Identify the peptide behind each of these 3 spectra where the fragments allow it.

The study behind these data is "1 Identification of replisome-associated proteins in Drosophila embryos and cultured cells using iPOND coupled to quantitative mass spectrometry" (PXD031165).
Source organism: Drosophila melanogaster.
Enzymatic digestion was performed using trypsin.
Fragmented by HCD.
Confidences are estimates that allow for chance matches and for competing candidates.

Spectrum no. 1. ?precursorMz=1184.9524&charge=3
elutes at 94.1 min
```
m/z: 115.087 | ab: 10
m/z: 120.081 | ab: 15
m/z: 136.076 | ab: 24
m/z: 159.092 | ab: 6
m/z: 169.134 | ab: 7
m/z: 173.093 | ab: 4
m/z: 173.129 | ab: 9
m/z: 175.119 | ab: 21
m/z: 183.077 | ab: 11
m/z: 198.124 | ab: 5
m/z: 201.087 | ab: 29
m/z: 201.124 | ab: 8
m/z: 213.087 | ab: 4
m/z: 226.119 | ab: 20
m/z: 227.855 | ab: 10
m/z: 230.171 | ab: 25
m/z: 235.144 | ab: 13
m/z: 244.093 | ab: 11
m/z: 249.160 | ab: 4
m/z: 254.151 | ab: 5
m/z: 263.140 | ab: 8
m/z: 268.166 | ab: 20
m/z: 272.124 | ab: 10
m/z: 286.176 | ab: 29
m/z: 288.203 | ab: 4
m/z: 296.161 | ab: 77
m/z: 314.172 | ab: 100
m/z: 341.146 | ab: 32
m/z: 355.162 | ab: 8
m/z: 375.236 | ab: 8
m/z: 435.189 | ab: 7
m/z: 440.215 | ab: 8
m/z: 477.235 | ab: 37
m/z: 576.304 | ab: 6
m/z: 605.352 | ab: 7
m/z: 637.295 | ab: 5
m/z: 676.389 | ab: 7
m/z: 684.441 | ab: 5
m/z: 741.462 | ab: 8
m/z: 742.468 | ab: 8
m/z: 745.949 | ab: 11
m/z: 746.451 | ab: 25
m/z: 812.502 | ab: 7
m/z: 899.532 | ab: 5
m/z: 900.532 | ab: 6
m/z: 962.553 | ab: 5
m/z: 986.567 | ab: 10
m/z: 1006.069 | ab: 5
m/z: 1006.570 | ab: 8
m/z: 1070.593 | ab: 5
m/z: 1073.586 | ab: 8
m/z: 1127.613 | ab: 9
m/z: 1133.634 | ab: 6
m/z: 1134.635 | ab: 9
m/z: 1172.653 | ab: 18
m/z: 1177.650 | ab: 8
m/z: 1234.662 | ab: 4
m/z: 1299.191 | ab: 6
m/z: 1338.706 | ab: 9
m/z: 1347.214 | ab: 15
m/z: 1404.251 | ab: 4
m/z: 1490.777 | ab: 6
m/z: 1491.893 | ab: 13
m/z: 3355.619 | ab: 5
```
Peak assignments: 175.119 (y1+ +R) | 288.203 (y2+ +I) | 375.236 (y3+ +S) | 684.441 (y6+ +PVL) | 741.462 (y7+ +G) | 812.502 (y8+ +A) | 899.532 (y9+ +S) | 986.567 (y10+ +S) | 1133.634 (y11+ +F) | 745.949 (y12++ +K[TMT6plex]) | 201.087 (b2+ +[Acetyl]-AS) | 314.172 (b3+ +L) | 477.235 (b4+ +Y) | 576.304 (b5+ +V) | 183.077 (b2-H2O+) | 296.161 (b3-H2O+) | 173.093 (a2+) | 286.176 (a3+) | 173.129 (int. SL-CO) | 198.124 (int. PQ-CO) | 201.124 (int. SL) | 226.119 (int. PQ) | 235.144 (int. YV-CO) | 244.093 (int. QD) | 254.151 (int. GPV) | 263.140 (int. YV) | 272.124 (int. VGD) | 341.146 (int. PQD) | 435.189 (int. YVGD) | 440.215 (int. PQDV) | 120.081 (F immonium) | 136.076 (Y immonium) | 230.171 (whole tag) | 900.532 (y9+ 13C)
Suggested sequence: [Acetyl]-ASLYVGDLPQDVNESGLFDK[TMT6plex]FSSAGPVLSIR, very likely
Mass error: +0.1 ppm; Explained intensity: 69%; Backbone bonds with an ion: 14 of 30; Protein's organism: Drosophila melanogaster

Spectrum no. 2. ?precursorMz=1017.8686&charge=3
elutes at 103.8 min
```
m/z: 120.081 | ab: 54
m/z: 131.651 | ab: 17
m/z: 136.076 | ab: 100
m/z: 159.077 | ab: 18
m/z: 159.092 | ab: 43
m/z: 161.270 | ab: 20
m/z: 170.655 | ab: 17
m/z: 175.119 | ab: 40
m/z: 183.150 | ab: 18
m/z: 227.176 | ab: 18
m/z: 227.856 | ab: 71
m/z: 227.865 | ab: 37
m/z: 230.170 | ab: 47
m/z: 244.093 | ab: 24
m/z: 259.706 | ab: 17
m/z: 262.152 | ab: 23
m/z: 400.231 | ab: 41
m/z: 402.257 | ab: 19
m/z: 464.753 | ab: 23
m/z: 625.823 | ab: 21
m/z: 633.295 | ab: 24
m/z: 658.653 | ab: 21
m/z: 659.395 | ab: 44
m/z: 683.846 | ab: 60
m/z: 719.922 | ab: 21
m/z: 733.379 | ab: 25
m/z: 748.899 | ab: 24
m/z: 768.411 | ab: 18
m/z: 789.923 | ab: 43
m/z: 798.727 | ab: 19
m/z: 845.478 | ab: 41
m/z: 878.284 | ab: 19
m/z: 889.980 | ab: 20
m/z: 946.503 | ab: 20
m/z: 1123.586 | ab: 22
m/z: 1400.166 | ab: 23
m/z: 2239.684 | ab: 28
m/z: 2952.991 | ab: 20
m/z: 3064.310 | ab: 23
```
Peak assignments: 175.119 (y1+ +R) | 400.231 (y3+ +QP) | 845.478 (b5+) | 683.846 (b9++) | 733.379 (b10++ +V) | 789.923 (b11++ +L) | 889.980 (b13++ +LS) | 120.081 (F immonium) | 136.076 (Y immonium) | 230.170 (whole tag)
Suggested sequence: [TMT6plex]-TQETRQTYEVLLSFIQEALGDQPR, very likely
Mass error: -1.2 ppm; Explained intensity: 40%; Backbone bonds with an ion: 7 of 23; Protein's organism: Drosophila melanogaster

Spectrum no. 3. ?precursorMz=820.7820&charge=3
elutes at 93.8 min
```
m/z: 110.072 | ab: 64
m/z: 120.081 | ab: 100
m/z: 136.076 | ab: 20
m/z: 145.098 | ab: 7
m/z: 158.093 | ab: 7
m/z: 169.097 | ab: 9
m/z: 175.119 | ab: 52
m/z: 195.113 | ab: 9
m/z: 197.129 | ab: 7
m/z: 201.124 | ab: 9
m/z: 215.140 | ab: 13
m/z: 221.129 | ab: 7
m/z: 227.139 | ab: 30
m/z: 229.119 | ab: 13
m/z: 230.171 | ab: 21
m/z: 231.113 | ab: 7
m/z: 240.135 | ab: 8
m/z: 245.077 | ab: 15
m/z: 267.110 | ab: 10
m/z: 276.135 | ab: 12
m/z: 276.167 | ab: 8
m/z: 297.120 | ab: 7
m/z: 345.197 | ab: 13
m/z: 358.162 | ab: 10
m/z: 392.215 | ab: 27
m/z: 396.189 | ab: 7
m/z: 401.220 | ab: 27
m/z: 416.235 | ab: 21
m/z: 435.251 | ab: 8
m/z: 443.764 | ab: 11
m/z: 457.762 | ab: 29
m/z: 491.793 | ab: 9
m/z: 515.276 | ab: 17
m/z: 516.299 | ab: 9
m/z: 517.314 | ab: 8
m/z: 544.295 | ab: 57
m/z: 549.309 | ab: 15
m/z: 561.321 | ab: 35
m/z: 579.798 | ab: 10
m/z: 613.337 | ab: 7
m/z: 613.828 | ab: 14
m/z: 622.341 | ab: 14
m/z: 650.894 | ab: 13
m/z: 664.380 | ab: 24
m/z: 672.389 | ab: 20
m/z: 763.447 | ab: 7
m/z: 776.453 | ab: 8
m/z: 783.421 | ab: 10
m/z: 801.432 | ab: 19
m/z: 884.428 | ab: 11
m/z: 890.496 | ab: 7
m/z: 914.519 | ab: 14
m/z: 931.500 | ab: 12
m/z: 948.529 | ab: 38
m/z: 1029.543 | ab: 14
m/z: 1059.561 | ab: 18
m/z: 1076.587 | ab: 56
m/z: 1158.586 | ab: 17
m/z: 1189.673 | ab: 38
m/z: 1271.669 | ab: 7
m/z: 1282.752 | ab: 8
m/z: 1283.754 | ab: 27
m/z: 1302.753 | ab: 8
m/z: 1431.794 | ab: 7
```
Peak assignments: 175.119 (y1+ +R) | 948.529 (y7+) | 1076.587 (y8+ +Q) | 1189.673 (y9+ +I) | 1302.753 (y10+ +L) | 1158.586 (b9+) | 1271.669 (b10+ +L) | 158.093 (y1-NH3+) | 931.500 (y7-NH3+) | 1059.561 (y8-NH3+) | 358.162 (int. DLE) | 120.081 (F immonium) | 230.171 (whole tag)
Suggested sequence: [TMT6plex]-SDLEANVEALIQEIDFLRR, toss-up